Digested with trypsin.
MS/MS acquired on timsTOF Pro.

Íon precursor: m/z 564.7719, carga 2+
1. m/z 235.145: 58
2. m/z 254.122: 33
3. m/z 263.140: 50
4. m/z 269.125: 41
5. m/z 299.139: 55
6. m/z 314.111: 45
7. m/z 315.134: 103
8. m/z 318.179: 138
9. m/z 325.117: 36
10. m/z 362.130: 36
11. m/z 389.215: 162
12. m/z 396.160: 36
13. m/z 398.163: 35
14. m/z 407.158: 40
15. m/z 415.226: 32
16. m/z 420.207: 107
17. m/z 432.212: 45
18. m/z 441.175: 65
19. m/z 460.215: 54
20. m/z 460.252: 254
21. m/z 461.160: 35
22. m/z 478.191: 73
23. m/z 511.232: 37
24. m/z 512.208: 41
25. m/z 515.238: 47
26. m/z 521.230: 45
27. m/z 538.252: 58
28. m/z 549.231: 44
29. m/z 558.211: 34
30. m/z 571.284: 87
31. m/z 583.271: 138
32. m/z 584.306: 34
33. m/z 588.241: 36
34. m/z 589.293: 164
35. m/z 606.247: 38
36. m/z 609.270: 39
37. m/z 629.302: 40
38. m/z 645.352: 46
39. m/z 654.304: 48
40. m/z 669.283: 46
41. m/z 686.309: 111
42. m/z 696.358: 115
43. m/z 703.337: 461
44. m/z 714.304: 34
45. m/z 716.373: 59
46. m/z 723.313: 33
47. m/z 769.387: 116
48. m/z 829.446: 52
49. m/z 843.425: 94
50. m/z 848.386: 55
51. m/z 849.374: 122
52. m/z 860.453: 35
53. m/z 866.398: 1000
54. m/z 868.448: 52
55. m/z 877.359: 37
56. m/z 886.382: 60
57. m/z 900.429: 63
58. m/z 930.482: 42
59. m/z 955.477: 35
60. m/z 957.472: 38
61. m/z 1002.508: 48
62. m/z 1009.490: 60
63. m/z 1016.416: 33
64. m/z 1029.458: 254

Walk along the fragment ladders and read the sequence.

The precursor has m/z 564.7719 and charge 2+, which gives a neutral mass of 1127.529 Da.

Start at 19.018 (water plus a proton) and follow the y series from the C-terminus:
y 318.179: +299.161 = a mass that would fit L/I + W
y 389.215: +71.036 = A
y 460.252: +71.037 = A
y 589.293: +129.041 = E
y 703.337: +114.044 = N
y 866.398: +163.061 = Y
y 1029.458: +163.060 = Y
The gap from the last y ion to the whole peptide (MH+) is 99.08, which corresponds to V

The b series is read from the N-terminus and starts from a proton (1.007):
b2 263.140: +262.133 = a mass that would fit V + Y
b 669.283: +406.143 = a gap (residues unknown)

From these steps alone: VYYNEAA<gap 299.161>.

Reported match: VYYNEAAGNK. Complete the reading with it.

- GNK: calculated 299.159, observed 299.161
Whole peptide: calculated 1127.525 Da, measured 1127.529.

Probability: 99%
Peak labels: a2 = 235.145 | b2 = 263.140 | y3 = 318.179 | y4 = 389.215 | int YNE = 407.158 | int YYN = 441.175 | y5 = 460.252 | int YNEA = 478.191 | y9 2+ = 515.238 | y6-H2O = 571.284 | y6 = 589.293 | b5 = 669.283 | y7-NH3 = 686.309 | y7 = 703.337 | y8-H2O = 848.386 | y8-NH3 = 849.374 | y8 = 866.398 | y9 = 1029.458